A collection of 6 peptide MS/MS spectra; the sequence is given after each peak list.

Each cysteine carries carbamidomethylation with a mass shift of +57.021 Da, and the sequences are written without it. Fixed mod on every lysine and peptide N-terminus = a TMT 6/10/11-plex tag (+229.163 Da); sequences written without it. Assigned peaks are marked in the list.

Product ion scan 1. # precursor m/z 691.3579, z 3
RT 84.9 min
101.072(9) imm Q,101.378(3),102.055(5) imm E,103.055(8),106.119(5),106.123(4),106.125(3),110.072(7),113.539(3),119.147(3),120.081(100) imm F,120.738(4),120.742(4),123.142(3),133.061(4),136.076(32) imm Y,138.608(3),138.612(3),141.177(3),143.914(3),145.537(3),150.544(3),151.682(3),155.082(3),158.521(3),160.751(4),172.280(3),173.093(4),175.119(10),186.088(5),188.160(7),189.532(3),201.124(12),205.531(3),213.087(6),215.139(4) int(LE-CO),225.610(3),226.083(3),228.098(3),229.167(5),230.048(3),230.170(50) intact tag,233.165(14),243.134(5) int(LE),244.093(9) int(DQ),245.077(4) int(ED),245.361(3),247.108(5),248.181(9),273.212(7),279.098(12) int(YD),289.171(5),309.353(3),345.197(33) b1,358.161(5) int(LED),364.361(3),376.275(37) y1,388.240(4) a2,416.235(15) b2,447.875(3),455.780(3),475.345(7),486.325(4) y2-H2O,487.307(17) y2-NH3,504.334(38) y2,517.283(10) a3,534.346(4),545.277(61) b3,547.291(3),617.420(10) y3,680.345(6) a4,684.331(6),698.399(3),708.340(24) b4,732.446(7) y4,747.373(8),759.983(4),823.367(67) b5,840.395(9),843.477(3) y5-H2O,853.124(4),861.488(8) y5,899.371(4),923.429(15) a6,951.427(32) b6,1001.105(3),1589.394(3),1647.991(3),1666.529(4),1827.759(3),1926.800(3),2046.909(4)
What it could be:
1. N(+0.98)AEYDQFLEDIQK, probability 0.99
Monoisotopic mass: 2071.0515 Da | Precursor error: +0.2 ppm | Matched intensity: 69% | Measured neutral mass: 2071.052 Da

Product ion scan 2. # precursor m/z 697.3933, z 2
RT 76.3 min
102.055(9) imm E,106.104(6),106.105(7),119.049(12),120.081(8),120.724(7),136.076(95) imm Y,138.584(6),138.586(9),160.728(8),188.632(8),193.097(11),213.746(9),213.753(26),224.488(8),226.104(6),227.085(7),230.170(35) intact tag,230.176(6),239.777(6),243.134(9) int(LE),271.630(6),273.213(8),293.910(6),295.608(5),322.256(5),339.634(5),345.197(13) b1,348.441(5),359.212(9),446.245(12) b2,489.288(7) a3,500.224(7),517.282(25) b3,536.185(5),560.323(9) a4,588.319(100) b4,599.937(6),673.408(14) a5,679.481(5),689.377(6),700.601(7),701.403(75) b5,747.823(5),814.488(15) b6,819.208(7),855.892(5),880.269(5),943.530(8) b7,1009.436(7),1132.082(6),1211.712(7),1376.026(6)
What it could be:
1. DTAALLEGYVL, probability 0.99
Monoisotopic mass: 1392.7703 Da | Precursor error: +1.2 ppm | Matched intensity: 60% | Measured neutral mass: 1392.772 Da | Termini: one end was not made by the enzyme

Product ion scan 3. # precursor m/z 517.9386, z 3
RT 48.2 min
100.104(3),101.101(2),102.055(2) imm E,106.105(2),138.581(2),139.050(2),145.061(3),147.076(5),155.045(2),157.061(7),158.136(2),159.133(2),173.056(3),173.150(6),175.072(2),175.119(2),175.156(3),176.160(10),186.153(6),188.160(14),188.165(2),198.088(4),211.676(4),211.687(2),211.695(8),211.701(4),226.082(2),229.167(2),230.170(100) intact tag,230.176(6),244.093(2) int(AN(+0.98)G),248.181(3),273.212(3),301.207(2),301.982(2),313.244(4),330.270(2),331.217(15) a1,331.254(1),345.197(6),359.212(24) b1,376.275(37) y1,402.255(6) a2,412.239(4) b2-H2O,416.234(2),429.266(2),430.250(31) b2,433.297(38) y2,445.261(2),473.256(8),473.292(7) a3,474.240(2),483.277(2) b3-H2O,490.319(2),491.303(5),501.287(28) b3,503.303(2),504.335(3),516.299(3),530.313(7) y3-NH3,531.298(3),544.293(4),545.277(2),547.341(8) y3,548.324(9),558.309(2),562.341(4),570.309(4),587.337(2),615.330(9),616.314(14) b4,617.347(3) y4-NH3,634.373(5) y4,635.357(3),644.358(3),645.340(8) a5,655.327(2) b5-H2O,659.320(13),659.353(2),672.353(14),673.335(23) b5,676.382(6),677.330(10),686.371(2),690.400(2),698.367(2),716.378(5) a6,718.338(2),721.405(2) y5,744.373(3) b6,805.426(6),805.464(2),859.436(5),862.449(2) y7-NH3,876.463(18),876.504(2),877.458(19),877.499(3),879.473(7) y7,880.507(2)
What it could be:
1. EAAN(+0.98)GASSSNGK, probability 0.98
Monoisotopic mass: 1550.7942 Da | Precursor error: -0.2 ppm | Matched intensity: 55% | Measured neutral mass: 1550.794 Da

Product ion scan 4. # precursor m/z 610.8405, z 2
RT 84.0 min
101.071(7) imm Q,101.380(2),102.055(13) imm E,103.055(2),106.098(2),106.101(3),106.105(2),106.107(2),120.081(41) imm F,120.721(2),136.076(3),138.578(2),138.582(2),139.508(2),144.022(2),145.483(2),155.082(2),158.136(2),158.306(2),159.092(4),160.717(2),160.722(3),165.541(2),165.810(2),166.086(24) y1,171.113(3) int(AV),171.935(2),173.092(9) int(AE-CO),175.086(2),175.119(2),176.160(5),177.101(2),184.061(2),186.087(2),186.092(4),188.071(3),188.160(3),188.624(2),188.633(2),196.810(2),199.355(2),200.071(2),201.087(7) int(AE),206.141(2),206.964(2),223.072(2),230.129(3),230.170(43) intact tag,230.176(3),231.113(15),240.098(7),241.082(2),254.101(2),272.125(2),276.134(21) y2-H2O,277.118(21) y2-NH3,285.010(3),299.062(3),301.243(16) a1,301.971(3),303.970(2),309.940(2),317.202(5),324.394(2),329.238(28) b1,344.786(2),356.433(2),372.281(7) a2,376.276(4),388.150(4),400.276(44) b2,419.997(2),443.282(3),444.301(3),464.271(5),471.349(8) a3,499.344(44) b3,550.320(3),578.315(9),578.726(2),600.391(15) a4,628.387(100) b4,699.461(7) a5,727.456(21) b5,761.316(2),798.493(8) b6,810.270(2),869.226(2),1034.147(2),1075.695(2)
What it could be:
1. VAVEVAEQF, probability 0.99
Monoisotopic mass: 1219.6651 Da | Precursor error: +1.1 ppm | Matched intensity: 72% | Measured neutral mass: 1219.666 Da | Termini: one end was not made by the enzyme

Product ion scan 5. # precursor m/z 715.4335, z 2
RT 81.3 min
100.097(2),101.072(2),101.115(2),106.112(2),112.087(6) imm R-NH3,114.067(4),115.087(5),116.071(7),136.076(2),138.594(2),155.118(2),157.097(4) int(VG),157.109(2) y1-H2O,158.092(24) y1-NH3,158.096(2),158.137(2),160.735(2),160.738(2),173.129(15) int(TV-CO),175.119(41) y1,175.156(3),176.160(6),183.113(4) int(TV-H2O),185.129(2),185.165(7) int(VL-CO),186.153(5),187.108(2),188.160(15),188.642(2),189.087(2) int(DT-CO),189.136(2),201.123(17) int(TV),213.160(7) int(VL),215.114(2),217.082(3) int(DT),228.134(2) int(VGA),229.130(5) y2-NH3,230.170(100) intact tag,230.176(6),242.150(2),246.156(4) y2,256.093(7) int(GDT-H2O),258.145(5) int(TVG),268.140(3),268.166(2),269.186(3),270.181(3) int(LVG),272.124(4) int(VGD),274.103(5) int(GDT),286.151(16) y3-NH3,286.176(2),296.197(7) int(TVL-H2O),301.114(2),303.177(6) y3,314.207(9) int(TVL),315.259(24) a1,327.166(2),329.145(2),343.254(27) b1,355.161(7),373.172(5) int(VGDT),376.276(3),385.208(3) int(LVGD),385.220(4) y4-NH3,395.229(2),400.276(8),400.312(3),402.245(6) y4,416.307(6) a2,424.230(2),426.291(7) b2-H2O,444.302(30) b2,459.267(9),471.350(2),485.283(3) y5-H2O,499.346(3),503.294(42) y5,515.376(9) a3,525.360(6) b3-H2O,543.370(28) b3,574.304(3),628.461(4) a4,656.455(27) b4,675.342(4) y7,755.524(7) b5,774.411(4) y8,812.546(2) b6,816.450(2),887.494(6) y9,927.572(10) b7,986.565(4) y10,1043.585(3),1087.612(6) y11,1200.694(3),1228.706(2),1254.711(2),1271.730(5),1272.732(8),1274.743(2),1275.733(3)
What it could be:
1. LTVLVGDTVGAR, probability 0.99
Monoisotopic mass: 1428.8503 Da | Precursor error: +1.5 ppm | Matched intensity: 77% | Measured neutral mass: 1428.852 Da | Termini: one end was not made by the enzyme

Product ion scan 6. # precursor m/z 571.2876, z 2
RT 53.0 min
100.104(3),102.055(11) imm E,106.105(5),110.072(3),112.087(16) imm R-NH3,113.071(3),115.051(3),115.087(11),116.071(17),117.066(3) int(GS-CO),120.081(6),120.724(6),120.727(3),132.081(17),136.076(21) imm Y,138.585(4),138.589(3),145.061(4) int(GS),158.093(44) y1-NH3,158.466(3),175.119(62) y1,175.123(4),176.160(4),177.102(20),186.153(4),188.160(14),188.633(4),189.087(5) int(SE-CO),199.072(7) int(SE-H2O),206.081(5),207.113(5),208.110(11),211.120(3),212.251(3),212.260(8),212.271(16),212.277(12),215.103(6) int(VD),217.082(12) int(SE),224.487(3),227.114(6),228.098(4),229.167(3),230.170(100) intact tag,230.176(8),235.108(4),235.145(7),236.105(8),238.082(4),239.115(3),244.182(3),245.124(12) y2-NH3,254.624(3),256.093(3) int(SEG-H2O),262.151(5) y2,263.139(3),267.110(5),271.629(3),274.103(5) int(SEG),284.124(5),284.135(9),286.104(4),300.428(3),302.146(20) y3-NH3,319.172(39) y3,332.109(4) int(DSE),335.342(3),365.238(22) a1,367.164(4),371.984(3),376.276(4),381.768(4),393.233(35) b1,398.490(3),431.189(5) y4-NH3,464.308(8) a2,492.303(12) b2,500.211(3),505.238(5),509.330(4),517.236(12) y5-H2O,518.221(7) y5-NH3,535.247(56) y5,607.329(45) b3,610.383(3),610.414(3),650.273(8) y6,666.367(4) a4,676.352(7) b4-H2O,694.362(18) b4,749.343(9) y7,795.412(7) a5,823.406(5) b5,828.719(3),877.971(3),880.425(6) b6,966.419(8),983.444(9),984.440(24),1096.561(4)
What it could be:
1. YVDSEGSR, probability 0.99
Monoisotopic mass: 1140.5614 Da | Precursor error: -0.7 ppm | Matched intensity: 63% | Measured neutral mass: 1140.561 Da | Termini: one end was not made by the enzyme

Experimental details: Sampled organism(s): Drosophila melanogaster. The digesting enzyme was trypsin. Fragmentation = HCD.